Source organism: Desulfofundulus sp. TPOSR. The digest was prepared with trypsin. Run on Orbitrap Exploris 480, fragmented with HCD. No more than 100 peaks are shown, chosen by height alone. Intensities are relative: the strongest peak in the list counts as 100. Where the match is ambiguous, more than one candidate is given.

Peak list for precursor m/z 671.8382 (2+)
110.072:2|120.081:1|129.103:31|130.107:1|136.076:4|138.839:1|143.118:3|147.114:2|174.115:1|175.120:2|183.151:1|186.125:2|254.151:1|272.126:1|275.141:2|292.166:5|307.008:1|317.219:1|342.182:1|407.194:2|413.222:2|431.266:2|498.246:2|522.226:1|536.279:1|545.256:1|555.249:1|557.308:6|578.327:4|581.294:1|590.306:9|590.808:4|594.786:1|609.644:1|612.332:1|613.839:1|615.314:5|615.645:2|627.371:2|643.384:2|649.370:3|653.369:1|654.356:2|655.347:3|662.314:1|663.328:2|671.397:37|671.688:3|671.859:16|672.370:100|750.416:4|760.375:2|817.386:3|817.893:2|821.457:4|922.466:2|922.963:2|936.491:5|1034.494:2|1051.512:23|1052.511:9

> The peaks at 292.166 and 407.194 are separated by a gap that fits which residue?
The gap comes to 115.028. The residue that fits is aspartate (D), residue mass 115.027.

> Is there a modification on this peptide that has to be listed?
None to report.

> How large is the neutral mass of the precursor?
Evaluating 2 × (m/z − 1.00728) gives 1341.662 Da.

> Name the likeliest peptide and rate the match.
YKDDATAFNGLK (0.99)

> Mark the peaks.
120.081 (imm. F), 129.103 (y1-18), 130.107 (y1-18 M+1), 136.076 (imm. Y), 147.114 (y1), 275.141 (b2-17), 292.166 (b2), 317.219 (y3), 407.194 (b3), 431.266 (y4), 522.226 (b4), 578.327 (y5), 581.294 (y11-18^2), 590.306 (y11^2), 590.808 (y11^2 M+1), 649.370 (y6), 663.328 (parent-17^2), 750.416 (y7), 821.457 (y8), 936.491 (y9), 1034.494 (y10-17), 1051.512 (y10), 1052.511 (y10 M+1)

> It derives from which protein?
Phosphoribosylaminoimidazole-succinocarboxamide synthase (purC, A0A6N7ITM2, Desulfofundulus thermobenzoicus), residues 28 to 39; it is shared, with other genes numbering 1.